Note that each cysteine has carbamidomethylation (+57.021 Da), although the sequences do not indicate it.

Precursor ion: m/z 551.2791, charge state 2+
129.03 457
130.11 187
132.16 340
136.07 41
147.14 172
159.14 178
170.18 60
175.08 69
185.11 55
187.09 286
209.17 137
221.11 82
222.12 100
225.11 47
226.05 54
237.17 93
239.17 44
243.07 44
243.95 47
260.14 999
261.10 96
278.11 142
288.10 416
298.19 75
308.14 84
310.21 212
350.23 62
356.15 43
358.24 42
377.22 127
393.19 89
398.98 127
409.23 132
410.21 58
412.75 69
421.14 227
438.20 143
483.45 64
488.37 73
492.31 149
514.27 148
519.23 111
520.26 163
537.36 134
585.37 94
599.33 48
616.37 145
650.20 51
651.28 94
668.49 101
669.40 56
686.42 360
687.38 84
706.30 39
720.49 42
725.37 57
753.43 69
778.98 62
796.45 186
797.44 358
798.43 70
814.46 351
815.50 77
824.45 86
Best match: TWQTAHVMK, confident
PTMs: none | Formula: C49H76N14O13S | Explained intensity: 49% | Cleavages seen: 7 of 8 | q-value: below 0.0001 | From protein: Urease subunit alpha (ureC, A0QYE0) | Taxon: Mycolicibacterium smegmatis | Order not shown by the fragments: T1-W2
Peak assignments: 129.03 y1-H2O, 147.14 y1, 159.14 Imm-W, 260.14 a2, 278.11 y2, 288.10 b2, 377.22 y3, 514.27 y4, 585.37 y5, 686.42 y6, 687.38 y6 iso1, 725.37 b6, 796.45 y7-H2O or a7, 797.44 y7-NH3, 798.43 y7-NH3 iso1, 814.46 y7, 815.50 y7 iso1, 824.45 b7

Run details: Organism of origin: Mycolicibacterium smegmatis. Sample conditions: material: whole cells; medium: Middlebrook 7H9; time: mid-exponential phase (OD600 0.8); genotype: wild type. Digestion was done with trypsin. Which instrument? Orbitrap Fusion. Fragment masses are of low resolution, good to about 0.5 m/z.